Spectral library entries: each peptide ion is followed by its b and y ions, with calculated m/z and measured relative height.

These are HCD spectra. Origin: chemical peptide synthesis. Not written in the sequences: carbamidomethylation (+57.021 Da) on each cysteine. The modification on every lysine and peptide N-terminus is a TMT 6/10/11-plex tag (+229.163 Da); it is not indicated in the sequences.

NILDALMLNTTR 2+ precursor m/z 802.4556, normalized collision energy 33
175.119: 36 = y1; 276.167: 9 = y2; 344.213: 78 = b1;
377.214: 6 = y3; 457.297: 57 = b2; 491.257: 9 = y4;
570.381: 30 = b3; 604.341: 8 = y5; 685.408: 100 = b4;
735.382: 14 = y6; 756.445: 33 = b5; 848.466: 12 = y7;
869.529: 43 = b6; 919.503: 92 = y8; 1000.570: 32 = b7;
1034.530: 28 = y9; 1113.654: 14 = b8; 1147.614: 42 = y10;
1227.697: 6 = b9; 1260.698: 20 = y11; 1328.745: 3 = b10;
1429.792: 5 = b11

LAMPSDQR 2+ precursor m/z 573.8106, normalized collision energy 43
175.119: 30 = y1; 303.178: 100 = y2; 343.254: 29 = b1;
414.291: 52 = b2; 418.204: 1 = y3; 545.332: 34 = b3;
602.289: 6 = y5; 729.417: 3 = b5; 733.330: 2 = y6;
804.367: 8 = y7; 844.444: 12 = b6

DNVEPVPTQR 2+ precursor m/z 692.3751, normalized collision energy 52
175.119: 51 = y1; 303.178: 8 = y2; 345.197: 70 = b1;
459.240: 100 = b2; 501.278: 19 = y4; 558.308: 49 = b3;
600.346: 2 = y5; 687.351: 48 = b4; 697.399: 16 = y6;
784.404: 9 = b5; 883.472: 1 = b6; 1039.553: 2 = y9

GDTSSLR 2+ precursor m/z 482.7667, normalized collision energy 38
175.119: 100 = y1; 288.203: 8 = y2; 402.219: 43 = b2;
462.267: 8 = y4; 503.266: 12 = b3; 563.315: 54 = y5;
590.298: 31 = b4; 677.330: 66 = b5; 678.342: 27 = y6;
790.414: 14 = b6

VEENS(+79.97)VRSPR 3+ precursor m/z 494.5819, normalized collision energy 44
175.119: 100 = y1; 258.156: 8 = y4²⁺; 272.172: 31 = y2;
307.690: 24 = y5²⁺; 329.239: 39 = b1; 359.204: 45 = y3;
458.281: 62 = b2; 587.324: 31 = b3; 701.367: 21 = b4

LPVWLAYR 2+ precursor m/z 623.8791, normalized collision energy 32
175.119: 21 = y1; 338.182: 2 = y2; 343.254: 96 = b1;
409.219: 4 = y3; 440.307: 2 = b2; 452.756: 2 = y7²⁺;
522.303: 2 = y4; 539.375: 12 = b3; 708.383: 6 = y5;
725.455: 18 = b4; 838.539: 10 = b5; 904.504: 100 = y7;
909.576: 15 = b6; 1072.639: 5 = b7

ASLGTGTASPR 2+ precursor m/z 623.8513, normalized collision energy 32
175.119: 84 = y1; 272.172: 39 = y2; 301.207: 78 = b1;
359.204: 17 = y3; 388.239: 43 = b2; 501.323: 41 = b3;
588.310: 20 = y6; 659.393: 22 = b5; 689.358: 16 = y7;
746.379: 64 = y8; 817.462: 33 = b7; 859.463: 40 = y9;
888.499: 58 = b8; 946.495: 86 = y10; 975.531: 100 = b9